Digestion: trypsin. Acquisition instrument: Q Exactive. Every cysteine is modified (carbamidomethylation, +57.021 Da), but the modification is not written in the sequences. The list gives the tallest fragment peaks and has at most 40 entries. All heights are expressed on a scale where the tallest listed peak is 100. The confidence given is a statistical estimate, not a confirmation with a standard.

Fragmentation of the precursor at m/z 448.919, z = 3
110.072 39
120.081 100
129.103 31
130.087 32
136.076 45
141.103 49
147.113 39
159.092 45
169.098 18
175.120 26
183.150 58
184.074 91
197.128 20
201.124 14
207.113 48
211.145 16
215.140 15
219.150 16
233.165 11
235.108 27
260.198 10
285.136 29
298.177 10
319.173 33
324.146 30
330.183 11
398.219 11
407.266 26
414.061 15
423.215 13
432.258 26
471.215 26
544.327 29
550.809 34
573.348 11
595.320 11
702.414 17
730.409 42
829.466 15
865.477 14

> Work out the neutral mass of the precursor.
It comes to 1343.735 Da, via (m/z − 1.00728) × 3.

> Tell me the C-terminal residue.
The residue is lysine (K).

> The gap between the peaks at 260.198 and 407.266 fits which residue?
The separation is 147.068, consistent with phenylalanine (F) at residue mass 147.068.

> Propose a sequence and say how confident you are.
1) APLSFVWHFIK | 0.99

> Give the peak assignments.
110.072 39 immonium H
120.081 100 immonium F
129.103 31 y1-H2O
130.087 32 y1-NH3
136.076 45 n/a
141.103 49 a2
147.113 39 y1
159.092 45 immonium W
169.098 18 b2
175.120 26 n/a
183.150 58 n/a
184.074 91 n/a
197.128 20 n/a
201.124 14 n/a
207.113 48 n/a
211.145 16 n/a
215.140 15 n/a
219.150 16 n/a
233.165 11 n/a
235.108 27 n/a
260.198 10 y2
285.136 29 n/a
298.177 10 PLS internal
319.173 33 n/a
324.146 30 n/a
330.183 11 n/a
398.219 11 HFI internal
407.266 26 y3
414.061 15 n/a
423.215 13 VWH internal
432.258 26 n/a
471.215 26 WHF internal
544.327 29 y4
550.809 34 n/a
573.348 11 n/a
595.320 11 n/a
702.414 17 n/a
730.409 42 y5
829.466 15 y6
865.477 14 n/a

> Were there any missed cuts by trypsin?
The peptide contains none.

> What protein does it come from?
Bet v1-like protein (NCU07273, Q7S943), residues 20 to 30.

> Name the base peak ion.
m/z 120.081, ion immonium F, the immonium ion of phenylalanine.